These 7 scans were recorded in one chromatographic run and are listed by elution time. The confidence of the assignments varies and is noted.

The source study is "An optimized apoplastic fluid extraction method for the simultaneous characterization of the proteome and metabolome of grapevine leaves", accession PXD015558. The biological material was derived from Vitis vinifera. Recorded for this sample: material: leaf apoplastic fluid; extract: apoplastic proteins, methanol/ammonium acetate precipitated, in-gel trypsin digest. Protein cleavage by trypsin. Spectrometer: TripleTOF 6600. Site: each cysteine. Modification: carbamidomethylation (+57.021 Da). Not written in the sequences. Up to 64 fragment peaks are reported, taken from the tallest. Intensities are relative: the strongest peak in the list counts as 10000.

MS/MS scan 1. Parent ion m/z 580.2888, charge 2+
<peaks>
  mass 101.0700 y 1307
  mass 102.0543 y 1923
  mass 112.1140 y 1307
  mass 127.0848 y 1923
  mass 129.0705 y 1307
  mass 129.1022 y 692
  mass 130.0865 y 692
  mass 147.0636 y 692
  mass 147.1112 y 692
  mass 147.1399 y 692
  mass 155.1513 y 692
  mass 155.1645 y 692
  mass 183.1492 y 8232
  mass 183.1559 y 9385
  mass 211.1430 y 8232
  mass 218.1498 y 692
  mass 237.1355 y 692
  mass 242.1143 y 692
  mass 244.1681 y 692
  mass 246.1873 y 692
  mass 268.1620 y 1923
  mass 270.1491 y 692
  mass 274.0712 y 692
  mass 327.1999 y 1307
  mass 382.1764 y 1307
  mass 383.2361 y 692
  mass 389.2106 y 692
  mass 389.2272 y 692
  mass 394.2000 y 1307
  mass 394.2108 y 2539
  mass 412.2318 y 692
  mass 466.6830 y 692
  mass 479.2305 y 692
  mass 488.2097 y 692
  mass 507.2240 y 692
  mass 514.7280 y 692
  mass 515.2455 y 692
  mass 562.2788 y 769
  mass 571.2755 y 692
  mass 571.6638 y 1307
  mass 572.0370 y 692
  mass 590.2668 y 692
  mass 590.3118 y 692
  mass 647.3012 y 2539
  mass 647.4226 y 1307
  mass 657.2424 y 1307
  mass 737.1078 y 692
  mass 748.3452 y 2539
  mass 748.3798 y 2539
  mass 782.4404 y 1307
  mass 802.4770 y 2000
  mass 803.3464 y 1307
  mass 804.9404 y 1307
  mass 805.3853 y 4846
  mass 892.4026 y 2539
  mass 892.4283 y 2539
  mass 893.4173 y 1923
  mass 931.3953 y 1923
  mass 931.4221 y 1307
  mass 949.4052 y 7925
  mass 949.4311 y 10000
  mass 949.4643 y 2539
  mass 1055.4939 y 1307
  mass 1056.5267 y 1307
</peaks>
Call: [Delta:H(2)C(2)]-LAGSGTGNSGNAK (0.75)
Neutral mass: 1158.563 Da
Fragment ions:
112.1140 → a1
129.1022 → y1-H2O
130.0865 → y1-NH3
147.1112 → y1
183.1492 → a2
211.1430 → b2
218.1498 → y2
268.1620 → b3
389.2106 → y4
394.2000 → y9-H2O++
394.2108 → b5-H2O
412.2318 → b5
571.2755 → parent-H2O++
590.2668 → y6
647.3012 → y7
748.3452 → y8
805.3853 → y9
892.4026 → y10
893.4173 → y10 isotope
931.4221 → y11-H2O
949.4311 → y11

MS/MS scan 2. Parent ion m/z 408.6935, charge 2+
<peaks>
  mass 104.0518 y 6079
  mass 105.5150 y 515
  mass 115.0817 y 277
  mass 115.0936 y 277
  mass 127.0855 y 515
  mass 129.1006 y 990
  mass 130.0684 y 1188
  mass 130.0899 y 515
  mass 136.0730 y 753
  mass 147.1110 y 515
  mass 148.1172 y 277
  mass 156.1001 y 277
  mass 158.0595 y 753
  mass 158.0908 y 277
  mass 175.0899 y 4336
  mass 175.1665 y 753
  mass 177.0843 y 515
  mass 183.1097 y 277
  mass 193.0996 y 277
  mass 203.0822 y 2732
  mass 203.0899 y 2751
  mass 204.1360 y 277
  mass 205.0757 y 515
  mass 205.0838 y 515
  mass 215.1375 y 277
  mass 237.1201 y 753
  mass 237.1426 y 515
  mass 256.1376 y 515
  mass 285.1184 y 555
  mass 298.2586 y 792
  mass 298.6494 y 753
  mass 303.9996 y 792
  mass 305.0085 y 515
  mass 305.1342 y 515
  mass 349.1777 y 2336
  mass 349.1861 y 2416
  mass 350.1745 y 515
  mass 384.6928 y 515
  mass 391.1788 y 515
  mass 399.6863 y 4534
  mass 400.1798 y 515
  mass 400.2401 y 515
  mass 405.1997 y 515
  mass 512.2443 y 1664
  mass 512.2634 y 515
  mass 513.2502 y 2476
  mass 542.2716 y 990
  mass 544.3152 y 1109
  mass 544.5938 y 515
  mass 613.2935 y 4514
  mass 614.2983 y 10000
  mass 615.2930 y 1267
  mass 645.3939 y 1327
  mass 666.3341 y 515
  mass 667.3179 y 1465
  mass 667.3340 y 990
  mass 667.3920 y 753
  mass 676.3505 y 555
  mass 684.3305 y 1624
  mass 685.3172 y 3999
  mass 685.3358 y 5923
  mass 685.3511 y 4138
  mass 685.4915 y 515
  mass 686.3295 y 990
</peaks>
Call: MATYSSR with an M+1 precursor (0.99)
Mods: none | Chemical formula: C33H54N10O12S | Neutral mass: 815.372 Da (M+1 peak) | Residues whose order the peaks leave open: S5-R7
Fragment ions:
104.0518 → imm. M
136.0730 → imm. Y
158.0908 → y1-NH3
175.0899 → a2
203.0822 → b2
349.1861 → y3
512.2443 → y4
513.2502 → y4 isotope
613.2935 → y5
614.2983 → y5 isotope
615.2930 → y5 2nd isotope
684.3305 → y6
685.3358 → y6 isotope
686.3295 → y6 2nd isotope

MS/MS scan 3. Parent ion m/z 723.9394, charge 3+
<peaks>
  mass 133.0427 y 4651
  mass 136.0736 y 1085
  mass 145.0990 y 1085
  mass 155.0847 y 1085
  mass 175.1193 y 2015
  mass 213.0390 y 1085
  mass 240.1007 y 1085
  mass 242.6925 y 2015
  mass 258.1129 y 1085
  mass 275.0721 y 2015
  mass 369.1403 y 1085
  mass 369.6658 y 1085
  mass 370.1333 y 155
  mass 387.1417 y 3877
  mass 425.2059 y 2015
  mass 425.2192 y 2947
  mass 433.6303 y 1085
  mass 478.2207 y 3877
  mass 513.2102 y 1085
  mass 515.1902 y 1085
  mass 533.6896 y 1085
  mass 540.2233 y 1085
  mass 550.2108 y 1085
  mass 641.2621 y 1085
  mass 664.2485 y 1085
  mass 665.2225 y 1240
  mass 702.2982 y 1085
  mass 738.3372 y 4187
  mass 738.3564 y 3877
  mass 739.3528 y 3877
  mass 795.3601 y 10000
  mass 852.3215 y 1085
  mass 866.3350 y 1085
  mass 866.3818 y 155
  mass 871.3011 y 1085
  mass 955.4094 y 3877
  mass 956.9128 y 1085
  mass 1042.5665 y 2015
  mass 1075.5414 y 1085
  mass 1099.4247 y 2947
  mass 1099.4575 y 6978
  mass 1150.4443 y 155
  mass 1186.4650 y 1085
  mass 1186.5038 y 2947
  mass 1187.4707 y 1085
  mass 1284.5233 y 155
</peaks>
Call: [Acetyl]-TNEYCCNSGSCGPTDYSR (0.85)
Mods: acetylation on the N-terminus | Chemical formula: C84H124N26O36S3 | Neutral mass: 2168.796 Da | Residues whose order the peaks leave open: T1-N2, C5-N7, G9-S10, P13-T14, Y16-S17
Fragment ions:
133.0427 → imm. C(cam)
136.0736 → imm. Y
175.1193 → y1
240.1007 → b2-H2O
258.1129 → b2
369.1403 → b3-H2O
369.6658 → y6++
370.1333 → b3-NH3
387.1417 → b3
425.2192 → y3
513.2102 → y9-NH3++
540.2233 → y4
550.2108 → b4
738.3372 → y6
739.3528 → y6 isotope
795.3601 → y7
955.4094 → y8
1099.4575 → y10
1186.4650 → y11
1187.4707 → y11 isotope

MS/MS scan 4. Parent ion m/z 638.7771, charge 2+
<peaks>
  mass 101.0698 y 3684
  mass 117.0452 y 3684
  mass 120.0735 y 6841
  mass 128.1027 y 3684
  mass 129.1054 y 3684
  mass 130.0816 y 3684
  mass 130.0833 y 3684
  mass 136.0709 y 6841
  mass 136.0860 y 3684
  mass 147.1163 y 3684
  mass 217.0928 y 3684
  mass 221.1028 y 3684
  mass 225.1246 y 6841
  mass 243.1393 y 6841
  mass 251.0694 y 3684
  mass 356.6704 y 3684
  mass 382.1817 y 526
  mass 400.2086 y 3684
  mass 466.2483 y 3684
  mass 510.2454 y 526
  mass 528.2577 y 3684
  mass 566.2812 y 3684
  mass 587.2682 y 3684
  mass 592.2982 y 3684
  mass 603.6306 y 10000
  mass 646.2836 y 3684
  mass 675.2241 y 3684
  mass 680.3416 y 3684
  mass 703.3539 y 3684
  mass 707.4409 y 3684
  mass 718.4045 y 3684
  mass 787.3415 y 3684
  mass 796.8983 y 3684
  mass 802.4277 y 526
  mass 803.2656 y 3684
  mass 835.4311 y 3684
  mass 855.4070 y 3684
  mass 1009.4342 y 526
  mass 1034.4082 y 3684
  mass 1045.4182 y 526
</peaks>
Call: [Acetyl]-ISPSTNCDQVN (0.35)
Neutral mass: 1275.540 Da
Fragment ions:
101.0698 → imm. Q
128.1027 → a1
225.1246 → b2-H2O
243.1393 → b2
510.2454 → b5-H2O
528.2577 → b5
1034.4082 → y9
1045.4182 → b9

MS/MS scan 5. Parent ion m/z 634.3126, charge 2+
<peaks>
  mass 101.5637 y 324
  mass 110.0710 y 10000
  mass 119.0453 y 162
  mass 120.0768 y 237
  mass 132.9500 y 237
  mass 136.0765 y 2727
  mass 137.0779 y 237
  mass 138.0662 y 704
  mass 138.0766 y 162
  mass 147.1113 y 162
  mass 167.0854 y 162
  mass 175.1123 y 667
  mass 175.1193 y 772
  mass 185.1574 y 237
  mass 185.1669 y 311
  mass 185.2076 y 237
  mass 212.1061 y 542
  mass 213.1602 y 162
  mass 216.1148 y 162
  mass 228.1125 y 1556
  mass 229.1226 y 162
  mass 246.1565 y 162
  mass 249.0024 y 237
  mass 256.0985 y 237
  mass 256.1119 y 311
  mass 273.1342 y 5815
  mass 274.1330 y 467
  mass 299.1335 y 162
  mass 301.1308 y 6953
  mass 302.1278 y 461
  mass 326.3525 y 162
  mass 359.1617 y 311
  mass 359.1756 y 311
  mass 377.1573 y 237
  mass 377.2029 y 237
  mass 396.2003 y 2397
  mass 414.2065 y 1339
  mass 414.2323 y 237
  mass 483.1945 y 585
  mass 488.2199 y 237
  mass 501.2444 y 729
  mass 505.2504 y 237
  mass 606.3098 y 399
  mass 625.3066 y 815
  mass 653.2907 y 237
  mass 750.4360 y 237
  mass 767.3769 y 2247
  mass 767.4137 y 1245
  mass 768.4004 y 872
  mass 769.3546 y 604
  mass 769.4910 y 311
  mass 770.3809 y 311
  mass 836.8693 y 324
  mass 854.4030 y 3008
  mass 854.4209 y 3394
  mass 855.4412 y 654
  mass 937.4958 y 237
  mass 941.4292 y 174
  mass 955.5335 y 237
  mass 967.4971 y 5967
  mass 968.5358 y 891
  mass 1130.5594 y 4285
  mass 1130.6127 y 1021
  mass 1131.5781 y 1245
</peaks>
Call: HYLSPNFYAR (0.99)
Mods: none | Chemical formula: C60H82N16O15 | Neutral mass: 1266.611 Da | Termini: one end was not made by the enzyme | Residues whose order the peaks leave open: P5-Y8
Fragment ions:
110.0710 → imm. H
136.0765 → imm. Y
137.0779 → imm. Y isotope
175.1193 → y1
212.1061 → int. PN
229.1226 → y2-NH3
246.1565 → y2
273.1342 → a2
274.1330 → a2 isotope
299.1335 → int. SPN
301.1308 → b2
359.1756 → int. PNF
396.2003 → b3-H2O
414.2065 → b3
501.2444 → b4
625.3066 → parent-H2O++
653.2907 → y5-NH3
767.3769 → y6
854.4209 → y7
967.4971 → y8
1130.5594 → y9
1131.5781 → y9 isotope

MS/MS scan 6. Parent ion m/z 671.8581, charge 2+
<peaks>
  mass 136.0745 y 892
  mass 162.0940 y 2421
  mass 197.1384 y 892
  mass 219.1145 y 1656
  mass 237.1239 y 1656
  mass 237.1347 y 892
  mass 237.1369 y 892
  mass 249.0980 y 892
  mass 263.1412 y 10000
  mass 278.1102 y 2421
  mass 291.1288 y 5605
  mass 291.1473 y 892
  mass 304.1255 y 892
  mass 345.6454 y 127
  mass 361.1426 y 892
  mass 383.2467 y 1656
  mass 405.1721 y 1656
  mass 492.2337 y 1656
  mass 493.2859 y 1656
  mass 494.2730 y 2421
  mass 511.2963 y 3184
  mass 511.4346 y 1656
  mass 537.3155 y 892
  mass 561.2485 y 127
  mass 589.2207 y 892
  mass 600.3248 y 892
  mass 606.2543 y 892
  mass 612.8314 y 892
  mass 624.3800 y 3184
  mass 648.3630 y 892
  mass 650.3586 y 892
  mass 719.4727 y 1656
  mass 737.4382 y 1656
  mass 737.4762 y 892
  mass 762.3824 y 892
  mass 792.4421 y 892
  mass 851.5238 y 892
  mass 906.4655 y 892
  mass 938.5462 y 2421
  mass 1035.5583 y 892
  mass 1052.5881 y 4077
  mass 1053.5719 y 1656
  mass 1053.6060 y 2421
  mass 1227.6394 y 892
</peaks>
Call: [Delta:H(2)C(2)]-TYNSNLIQHVK (0.70)
Neutral mass: 1341.702 Da
Fragment ions:
136.0745 → imm. Y
237.1347 → int. HV
263.1412 → a2
278.1102 → int. YN
291.1288 → b2
383.2467 → y3
405.1721 → b3
493.2859 → y4-H2O
494.2730 → y4-NH3
511.2963 → y4
589.2207 → b5-NH3
606.2543 → b5
624.3800 → y5
737.4762 → y6
851.5238 → y7
938.5462 → y8
1035.5583 → y9-NH3
1052.5881 → y9
1053.6060 → y9 isotope

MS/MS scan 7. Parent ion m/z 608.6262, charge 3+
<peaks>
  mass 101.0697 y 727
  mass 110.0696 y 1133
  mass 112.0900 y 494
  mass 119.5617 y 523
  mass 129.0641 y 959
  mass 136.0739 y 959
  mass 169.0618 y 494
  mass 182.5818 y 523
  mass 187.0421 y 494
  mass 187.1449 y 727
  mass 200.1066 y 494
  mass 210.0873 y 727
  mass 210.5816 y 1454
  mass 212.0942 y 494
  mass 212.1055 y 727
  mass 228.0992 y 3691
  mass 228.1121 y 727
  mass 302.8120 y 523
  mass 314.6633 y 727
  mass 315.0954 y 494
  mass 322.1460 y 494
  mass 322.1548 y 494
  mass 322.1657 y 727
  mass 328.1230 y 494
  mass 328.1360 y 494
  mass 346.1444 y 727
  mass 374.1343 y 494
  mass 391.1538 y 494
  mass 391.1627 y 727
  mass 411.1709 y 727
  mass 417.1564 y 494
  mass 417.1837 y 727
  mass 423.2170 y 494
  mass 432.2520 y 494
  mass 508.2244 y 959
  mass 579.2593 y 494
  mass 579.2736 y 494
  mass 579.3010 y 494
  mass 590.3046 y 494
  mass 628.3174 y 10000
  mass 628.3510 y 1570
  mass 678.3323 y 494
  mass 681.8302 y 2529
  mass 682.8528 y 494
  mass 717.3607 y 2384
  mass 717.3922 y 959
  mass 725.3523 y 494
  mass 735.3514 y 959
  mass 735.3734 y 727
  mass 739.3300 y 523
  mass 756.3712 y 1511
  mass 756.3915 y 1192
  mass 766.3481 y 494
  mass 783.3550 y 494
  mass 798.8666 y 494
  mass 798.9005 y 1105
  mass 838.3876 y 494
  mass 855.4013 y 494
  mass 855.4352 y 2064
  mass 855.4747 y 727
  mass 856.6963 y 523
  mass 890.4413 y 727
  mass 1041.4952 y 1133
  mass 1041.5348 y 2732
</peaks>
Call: [Acetyl]-ANYAPSHWVQPGQGNR (0.35)
Neutral mass: 1822.857 Da
Fragment ions:
101.0697 → imm. Q
110.0696 → imm. H
112.0900 → imm. R-NH3
136.0739 → imm. Y
200.1066 → a2
210.0873 → b2-H2O
228.0992 → b2
314.6633 → y6++
322.1548 → int. PSH
374.1343 → b3-NH3
391.1627 → b3
423.2170 → int. HWV
628.3174 → y6
681.8302 → y12++
717.3607 → y13++
735.3514 → int. PSHWVQ
739.3300 → y7-NH3
756.3712 → y7
783.3550 → b7
798.9005 → y14++
838.3876 → y8-NH3
855.4352 → y8
1041.5348 → y9